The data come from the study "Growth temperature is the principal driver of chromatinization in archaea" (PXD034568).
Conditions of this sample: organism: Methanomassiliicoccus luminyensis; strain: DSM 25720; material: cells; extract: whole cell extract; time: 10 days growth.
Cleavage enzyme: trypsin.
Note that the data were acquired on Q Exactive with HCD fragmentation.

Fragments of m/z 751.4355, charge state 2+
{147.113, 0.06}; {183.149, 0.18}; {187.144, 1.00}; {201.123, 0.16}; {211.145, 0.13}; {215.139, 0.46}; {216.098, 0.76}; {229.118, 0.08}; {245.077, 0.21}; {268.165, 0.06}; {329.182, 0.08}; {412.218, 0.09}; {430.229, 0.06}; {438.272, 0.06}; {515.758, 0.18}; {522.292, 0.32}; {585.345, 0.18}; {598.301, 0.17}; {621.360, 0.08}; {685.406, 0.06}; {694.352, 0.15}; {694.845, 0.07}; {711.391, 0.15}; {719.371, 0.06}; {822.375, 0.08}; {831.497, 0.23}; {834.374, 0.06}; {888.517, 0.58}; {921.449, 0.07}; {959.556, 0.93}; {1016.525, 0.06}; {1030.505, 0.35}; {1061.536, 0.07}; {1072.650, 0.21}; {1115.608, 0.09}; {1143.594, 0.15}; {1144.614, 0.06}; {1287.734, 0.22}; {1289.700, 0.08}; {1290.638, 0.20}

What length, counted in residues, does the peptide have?
Residue count: 14.

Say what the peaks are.
147.113 [y1 +K]; 522.292 [y4 +FVE]; 621.360 [y5 +V]; 831.497 [y7 +PL]; 888.517 [y8 +G]; 959.556 [y9 +A]; 1072.650 [y10 +I]; 1287.734 [y12 +SQ]; 215.139 [b2 +TI]; 430.229 [b4 +SQ]; 412.218 [b4-H2O]; 187.144 [a2]; 183.149 [internal PL-CO]; 201.123 [internal IS]; 211.145 [internal PL]; 216.098 [internal SQ]; 229.118 [internal VE]; 268.165 [internal GPL]; 329.182 [internal ISQ]

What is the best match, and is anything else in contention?
1. TISQIAGPLVFVEK | 0.99

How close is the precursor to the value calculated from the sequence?
The expected m/z is 751.4349, making the error +0.8 ppm.

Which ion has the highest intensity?
You are looking at a2 at m/z 187.144, which corresponds to the first 2 residues (TI), charge 1+, minus CO.